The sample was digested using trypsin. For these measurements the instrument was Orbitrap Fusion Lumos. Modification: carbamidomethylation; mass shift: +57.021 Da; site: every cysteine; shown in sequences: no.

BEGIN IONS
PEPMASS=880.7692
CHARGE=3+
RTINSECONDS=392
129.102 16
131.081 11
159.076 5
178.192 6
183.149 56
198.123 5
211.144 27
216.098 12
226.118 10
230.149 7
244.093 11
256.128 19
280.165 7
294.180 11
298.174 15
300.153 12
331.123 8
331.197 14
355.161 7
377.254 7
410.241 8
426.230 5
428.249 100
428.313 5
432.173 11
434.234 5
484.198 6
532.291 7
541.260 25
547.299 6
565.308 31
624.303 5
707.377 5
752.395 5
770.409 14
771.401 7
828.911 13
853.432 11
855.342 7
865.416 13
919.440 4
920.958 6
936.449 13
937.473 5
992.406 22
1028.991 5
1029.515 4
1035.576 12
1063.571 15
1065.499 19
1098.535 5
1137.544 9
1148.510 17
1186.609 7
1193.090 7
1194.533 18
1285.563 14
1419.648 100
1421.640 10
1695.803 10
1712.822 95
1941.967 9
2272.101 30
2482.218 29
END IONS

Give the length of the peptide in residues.
It contains 25 residues.

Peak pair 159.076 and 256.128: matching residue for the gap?
Gap 97.052: proline (P), residue mass 97.053.

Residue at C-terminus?
K = lysine.

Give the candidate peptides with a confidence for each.
SAPLSQDTKPPVPQEEAGQDHPPSK (0.99)

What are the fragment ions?
y13 1419.648 | y4 428.249 | y16 1712.822 | internal PL-CO 183.149 | y5 565.308 | y21 2272.101 | y23 2482.218 | internal PL 211.144 | internal PLSQD 541.260 | b3 256.128 | y10 1065.499 | y11 1194.533 | y1-H2O 129.102 | internal PLS 298.174 | y3 331.197 | y9 936.449 | y8 865.416 | internal SQ 216.098 | internal QD 244.093 | internal SQDT 432.173 | a2 131.081 | internal PPV 294.180 | internal PQ 226.118 | y16-NH3 1695.803 | y18 1941.967 | internal SQD 331.123 | y4-H2O 410.241 | internal PLS-H2O 280.165 | y22++ 1193.090 | internal PQE 355.161 | internal TK 230.149 | y17++ 920.958 | y5-H2O 547.299 | y19++ 1028.991 | b2 159.076 | internal PLSQ 426.230 | internal PQ-CO 198.123